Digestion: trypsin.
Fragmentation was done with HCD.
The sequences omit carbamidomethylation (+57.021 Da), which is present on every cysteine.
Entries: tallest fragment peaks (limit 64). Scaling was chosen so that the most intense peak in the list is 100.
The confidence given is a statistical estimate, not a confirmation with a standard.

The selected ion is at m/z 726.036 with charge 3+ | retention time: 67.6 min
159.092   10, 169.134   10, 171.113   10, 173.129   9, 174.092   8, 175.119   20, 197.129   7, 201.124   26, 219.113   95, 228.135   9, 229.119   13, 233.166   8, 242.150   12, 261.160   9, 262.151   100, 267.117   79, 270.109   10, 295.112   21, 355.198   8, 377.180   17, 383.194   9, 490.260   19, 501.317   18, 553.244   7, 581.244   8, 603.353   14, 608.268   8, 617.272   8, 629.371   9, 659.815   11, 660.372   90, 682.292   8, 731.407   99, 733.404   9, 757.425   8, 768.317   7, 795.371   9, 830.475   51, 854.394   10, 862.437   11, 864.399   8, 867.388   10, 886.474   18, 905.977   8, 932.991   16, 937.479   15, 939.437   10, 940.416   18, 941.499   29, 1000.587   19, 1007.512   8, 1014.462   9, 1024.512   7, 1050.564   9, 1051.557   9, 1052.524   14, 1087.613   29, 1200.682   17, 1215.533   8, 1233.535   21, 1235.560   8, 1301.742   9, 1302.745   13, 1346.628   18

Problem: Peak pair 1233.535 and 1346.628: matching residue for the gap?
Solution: That is a gap of 113.093, so it matches leucine or isoleucine (L/I) (residue mass 113.084).

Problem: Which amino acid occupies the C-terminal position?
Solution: R (arginine).

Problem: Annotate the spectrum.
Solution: [(262.151, "y(2)"), (731.407, "y(7)"), (660.372, "y(6)"), (267.117, "a(2)"), (830.475, "y(8)"), (1087.613, "y(11)"), (941.499, "y(19)^2+"), (201.124, "int. LS"), (295.112, "b(2)"), (1233.535, "b(12)"), (175.119, "y(1)"), (490.260, "y(4)"), (1000.587, "y(10)"), (1346.628, "b(13)"), (377.180, "y(3)"), (932.991, "y(19)-NH3^2+"), (603.353, "y(5)"), (229.119, "int. ID"), (1302.745, "y(13) M+1"), (242.150, "int. AGI"), (171.113, "int. GI"), (173.129, "int. LS-CO"), (1301.742, "y(13)"), (228.135, "int. VAG"), (608.268, "b(12)-H2O^2+"), (1215.533, "b(12)-H2O"), (905.977, "y(18)^2+"), (617.272, "b(12)^2+")]

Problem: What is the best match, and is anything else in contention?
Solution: YMAGNSNHTLSGIVAGIIDSR
Confidence: 99%

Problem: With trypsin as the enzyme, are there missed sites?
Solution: No, none.

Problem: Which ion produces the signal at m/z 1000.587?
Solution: At m/z 1000.587: y(10), corresponding to the last 10 residues (GIVAGIIDSR), charge 1+.